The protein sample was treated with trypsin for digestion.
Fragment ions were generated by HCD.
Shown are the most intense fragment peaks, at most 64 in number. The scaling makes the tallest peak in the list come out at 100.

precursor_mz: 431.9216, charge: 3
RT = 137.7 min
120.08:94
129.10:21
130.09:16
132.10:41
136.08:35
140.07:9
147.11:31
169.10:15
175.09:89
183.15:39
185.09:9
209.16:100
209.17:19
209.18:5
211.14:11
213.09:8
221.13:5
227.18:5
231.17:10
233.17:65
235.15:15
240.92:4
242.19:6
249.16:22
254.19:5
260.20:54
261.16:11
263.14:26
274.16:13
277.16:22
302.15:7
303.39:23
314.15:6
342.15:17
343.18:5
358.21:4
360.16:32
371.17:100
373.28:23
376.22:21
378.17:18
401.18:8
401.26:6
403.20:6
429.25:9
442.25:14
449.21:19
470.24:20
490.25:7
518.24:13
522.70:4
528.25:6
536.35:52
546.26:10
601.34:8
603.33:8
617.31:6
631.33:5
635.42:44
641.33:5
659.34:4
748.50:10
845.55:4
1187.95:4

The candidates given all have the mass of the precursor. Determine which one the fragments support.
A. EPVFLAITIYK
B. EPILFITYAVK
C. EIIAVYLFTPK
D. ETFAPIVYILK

ETFAPIVYILK, option D.

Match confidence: 0.99
Peak assignments: y1+ +K = 147.11; y2+ +L = 260.20; y3+ +I = 373.28; y4+ +Y = 536.35; y5+ +V = 635.42; y6+ +I = 748.50; y7+ +P = 845.55; b3+ +ETF = 378.17; b4+ +A = 449.21; b5+ +P = 546.26; b6+ +I = 659.34; y1-H2O+ = 129.10; y1-NH3+ = 130.09; y2-H2O+ = 242.19; b2-H2O+ = 213.09; b3-H2O+ = 360.16; b5-H2O+ = 528.25; b6-H2O+ = 641.33; internal-IVY = 376.22; internal-FAPI = 429.25; F immonium = 120.08; Y immonium = 136.08